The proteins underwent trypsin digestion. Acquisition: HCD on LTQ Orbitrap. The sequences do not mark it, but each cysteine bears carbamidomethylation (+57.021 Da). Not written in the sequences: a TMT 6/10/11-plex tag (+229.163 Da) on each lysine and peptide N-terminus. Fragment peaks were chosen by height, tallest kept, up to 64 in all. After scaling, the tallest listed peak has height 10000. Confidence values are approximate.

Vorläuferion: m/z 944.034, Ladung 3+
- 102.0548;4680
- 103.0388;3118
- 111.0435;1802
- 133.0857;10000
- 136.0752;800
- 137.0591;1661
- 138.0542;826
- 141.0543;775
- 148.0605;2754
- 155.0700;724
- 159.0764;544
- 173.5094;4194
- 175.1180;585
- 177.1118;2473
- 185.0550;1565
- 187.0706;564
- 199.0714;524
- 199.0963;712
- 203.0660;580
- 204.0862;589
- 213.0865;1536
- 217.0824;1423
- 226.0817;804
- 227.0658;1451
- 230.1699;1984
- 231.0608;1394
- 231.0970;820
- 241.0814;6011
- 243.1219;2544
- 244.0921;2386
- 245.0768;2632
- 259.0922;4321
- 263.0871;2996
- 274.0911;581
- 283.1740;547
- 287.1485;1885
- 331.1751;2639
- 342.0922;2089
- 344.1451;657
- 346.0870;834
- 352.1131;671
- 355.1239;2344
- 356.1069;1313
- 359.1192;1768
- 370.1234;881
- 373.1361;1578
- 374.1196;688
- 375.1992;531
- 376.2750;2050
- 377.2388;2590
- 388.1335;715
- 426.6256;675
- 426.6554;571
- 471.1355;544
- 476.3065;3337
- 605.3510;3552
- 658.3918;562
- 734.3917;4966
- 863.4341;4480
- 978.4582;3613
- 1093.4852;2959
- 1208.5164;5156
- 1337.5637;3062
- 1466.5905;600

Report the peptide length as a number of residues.
It contains 21 residues.

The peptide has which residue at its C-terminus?
E, glutamate.

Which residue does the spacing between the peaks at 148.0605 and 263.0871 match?
The gap comes to 115.0266. The residue that fits is aspartate (D), residue mass 115.0269.

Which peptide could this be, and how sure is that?
FVEEEDDDEEEEEENLDDQDE (prob. 99%)

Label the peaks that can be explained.
1208.5164,b(8)
734.3917,b(4)
102.0548,immonium E
863.4341,b(5)
978.4582,b(6)
605.3510,b(3)
476.3065,b(2)
1337.5637,b(9)
263.0871,y(2)
1093.4852,b(7)
148.0605,y(1)
245.0768,y(2)-H2O
377.2388,b(1)
230.1699,cleaved tag
359.1192,internal DDQ
373.1361,y(3)-H2O
370.1234,internal EEE-H2O
346.0870,internal DDD
388.1335,internal EEE
374.1196,y(3)-NH3
344.1451,internal LDD
1466.5905,b(10)